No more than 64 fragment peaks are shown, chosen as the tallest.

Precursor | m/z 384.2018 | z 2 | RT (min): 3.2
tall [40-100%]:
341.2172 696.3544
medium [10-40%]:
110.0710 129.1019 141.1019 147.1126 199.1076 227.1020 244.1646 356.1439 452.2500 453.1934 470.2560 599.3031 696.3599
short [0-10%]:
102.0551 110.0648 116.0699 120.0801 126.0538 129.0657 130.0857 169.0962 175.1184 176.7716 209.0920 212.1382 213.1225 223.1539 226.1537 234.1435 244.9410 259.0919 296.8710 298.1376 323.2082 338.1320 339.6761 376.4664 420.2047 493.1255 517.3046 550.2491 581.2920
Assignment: APEEPPK
Certainty: near certain
Runners-up: nothing close
Chemical formula: C34H54N8O12
Intensity explained: 84%
Bond coverage: 6 of 6
Measured neutral mass: 766.389 Da
Order not shown by the fragments: none
Fragment ions: 102.06 immonium E; 129.10 y1-18; 130.09 y1-17; 141.10 a2; 147.11 y1; 169.10 b2; 199.11 int PE-28; 209.09 int PE-18; 226.15 y2-18; 227.10 int PE; 244.16 y2; 259.09 int EE; 298.14 b3; 323.21 y3-18; 338.13 int PEE-18; 339.68 y6-18^2; 341.22 y3; 356.14 int PEE; 452.25 y4-18; 453.19 int PEEP; 470.26 y4; 550.25 int PEEPP; 581.29 y5-18; 599.30 y5; 696.35 y6

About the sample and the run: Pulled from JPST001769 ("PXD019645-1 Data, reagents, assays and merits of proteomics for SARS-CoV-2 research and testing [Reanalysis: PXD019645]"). Proteolytic enzyme: trypsin. Source instrument: Orbitrap Fusion Lumos.